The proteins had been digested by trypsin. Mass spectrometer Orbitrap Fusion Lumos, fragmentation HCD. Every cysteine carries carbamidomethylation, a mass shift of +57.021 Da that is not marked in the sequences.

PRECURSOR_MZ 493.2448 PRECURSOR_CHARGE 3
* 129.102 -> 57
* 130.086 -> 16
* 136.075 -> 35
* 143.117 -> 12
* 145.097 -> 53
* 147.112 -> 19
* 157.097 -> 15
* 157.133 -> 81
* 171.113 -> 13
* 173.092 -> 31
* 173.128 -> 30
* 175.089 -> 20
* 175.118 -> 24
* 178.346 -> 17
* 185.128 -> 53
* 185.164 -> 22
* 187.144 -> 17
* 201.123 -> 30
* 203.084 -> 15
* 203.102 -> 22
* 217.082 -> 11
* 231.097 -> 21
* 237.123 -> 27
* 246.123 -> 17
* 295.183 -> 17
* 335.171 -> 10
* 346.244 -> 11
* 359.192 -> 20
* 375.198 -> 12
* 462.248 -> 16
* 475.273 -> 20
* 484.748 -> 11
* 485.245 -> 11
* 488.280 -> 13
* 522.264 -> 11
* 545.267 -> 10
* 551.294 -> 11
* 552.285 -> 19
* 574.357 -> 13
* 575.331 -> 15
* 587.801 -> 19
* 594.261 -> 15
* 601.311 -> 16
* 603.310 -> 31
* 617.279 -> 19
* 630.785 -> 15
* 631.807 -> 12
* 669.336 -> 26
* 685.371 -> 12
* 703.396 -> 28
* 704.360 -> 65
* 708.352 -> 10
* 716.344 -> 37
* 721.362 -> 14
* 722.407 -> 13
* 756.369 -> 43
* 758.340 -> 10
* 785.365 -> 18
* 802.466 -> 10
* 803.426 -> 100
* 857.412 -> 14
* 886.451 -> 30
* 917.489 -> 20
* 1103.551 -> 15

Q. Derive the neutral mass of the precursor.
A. Neutral mass = 3 × (m/z − 1.00728) = 1476.713 Da.

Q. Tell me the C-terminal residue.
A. Lysine, written K.

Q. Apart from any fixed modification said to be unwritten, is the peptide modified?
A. No.

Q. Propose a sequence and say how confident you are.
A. {"TAMAGEDVEDIKAK": "almost certain, 99%"}

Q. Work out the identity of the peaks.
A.
y1-H2O 129.102
y1-NH3 130.086
a2 145.097
y1 147.112
b2 173.092
y2-NH3 201.123
y3 346.244
y10²⁺ 552.285
y5 574.357
y11²⁺ 587.801
b12²⁺ 630.785
y6 703.396
y7 802.466
y8 917.489
y10 1103.551

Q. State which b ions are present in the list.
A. b2 and b12.

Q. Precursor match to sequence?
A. Error -0.3 ppm vs. calculated m/z 493.2449.

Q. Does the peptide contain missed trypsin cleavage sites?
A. Yes, 1: after K12.